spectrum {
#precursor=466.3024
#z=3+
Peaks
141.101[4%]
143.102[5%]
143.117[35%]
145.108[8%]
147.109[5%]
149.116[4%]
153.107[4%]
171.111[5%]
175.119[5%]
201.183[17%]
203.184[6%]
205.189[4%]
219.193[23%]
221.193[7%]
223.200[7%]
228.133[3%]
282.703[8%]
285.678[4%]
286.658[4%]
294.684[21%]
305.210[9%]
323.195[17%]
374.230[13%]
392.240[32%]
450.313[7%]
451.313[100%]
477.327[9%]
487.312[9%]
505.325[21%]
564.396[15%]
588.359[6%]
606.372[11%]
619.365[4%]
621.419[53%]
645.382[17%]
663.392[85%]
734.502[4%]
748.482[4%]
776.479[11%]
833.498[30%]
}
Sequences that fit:
1. [+304.2054]-SLTGLGLK[+304.2054] (99%)
Mods: an iTRAQ 8-plex tag on the N-terminus and an iTRAQ 8-plex tag on K8; Mass error: -4.1 ppm; Explained intensity: 74%; Bond coverage: 7 of 7; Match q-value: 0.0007; Species: Phaeodactylum tricornutum; Order not fixed by the main ion series: none
Identified fragments:
451.313,y(1)
564.396,y(2)
282.703,y(2)^2+
621.419,y(3)
734.502,y(4)
392.240,b(1)
505.325,b(2)
606.372,b(3)
663.392,b(4)
776.479,b(5)
833.498,b(6)
487.312,b(2)-H2O
588.359,b(3)-H2O
645.382,b(4)-H2O
477.327,a(2)
748.482,a(5)
143.117,internal GL-CO
171.111,internal GL
228.133,internal GLG
305.210,intact tag

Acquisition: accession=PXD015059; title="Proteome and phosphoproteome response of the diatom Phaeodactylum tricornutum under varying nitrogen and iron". organism=Phaeodactylum tricornutum. Recorded for this sample: material: cells. The proteins were cleaved with trypsin. Spectra from LTQ Orbitrap Velos.